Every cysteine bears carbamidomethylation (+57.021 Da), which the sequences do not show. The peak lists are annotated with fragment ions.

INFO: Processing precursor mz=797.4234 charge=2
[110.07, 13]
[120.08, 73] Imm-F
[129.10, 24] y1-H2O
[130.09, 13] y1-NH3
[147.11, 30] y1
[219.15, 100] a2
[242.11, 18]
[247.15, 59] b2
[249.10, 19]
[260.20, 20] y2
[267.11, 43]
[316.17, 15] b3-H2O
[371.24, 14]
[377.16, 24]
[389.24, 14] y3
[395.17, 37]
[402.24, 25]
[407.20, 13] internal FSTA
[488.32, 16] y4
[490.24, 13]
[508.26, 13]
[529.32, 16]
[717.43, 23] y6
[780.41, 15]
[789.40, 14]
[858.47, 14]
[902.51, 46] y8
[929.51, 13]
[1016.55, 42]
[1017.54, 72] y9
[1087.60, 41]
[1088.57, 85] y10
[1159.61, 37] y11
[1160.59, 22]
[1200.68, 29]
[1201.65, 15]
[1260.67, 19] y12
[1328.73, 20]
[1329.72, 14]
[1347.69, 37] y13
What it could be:
1. VFSTAADGQTQVEIK (prob. 0.99)
Mods: none
Theoretical neutral mass: 1592.8046 Da
Precursor mass error: +17.3 ppm
Share of listed intensity explained: 59%
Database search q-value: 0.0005
Protein match: Stress-70 protein, mitochondrial (HSPA9, P38646)
Protein positions: 471-485
Organism: Homo sapiens
Residues the ladder does not order: V1-F2, G8-Q9, T10-Q11

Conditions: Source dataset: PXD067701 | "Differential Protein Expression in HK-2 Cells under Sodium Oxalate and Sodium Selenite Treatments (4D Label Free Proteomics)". Taxon: Homo sapiens. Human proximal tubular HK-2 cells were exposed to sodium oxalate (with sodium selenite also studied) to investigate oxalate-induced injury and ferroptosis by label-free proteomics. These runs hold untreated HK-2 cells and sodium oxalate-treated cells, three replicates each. Sample details: strain: HK-2; material: cells. Peptides were produced with trypsin as the protease. Instrument = Q Exactive; fragmentation = HCD.